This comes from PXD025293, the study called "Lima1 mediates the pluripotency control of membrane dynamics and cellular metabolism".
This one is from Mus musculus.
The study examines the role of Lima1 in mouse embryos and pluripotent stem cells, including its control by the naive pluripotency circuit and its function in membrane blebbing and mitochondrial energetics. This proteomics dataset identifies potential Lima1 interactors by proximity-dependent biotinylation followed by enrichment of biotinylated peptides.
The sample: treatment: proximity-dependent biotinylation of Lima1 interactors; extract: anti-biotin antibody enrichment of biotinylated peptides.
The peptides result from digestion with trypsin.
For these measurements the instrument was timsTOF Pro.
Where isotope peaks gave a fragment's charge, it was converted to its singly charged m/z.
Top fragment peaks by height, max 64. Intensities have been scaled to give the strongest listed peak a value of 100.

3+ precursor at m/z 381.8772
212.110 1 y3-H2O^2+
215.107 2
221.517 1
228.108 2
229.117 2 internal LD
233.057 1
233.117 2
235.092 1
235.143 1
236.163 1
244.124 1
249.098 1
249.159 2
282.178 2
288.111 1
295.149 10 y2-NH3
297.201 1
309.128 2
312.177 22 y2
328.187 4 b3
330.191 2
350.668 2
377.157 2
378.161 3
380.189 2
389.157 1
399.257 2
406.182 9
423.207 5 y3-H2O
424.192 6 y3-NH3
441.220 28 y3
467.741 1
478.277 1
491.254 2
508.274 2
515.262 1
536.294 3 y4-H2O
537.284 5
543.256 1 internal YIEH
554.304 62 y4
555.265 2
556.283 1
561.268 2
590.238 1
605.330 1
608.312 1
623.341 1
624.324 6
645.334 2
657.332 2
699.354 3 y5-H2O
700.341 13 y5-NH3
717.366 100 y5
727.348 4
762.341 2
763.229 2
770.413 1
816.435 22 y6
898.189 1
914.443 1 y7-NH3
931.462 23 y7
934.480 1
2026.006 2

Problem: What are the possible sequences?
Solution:
- VLDVYIEHR	secure, 99%

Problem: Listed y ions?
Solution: y2, y3, y4, y5, y6 and y7.

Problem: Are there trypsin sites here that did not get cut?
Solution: Zero.

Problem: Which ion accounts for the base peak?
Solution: Ion: y5. m/z: 717.366. Corresponds to the last 5 residues (YIEHR), charge 1+.

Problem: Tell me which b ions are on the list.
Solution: b3.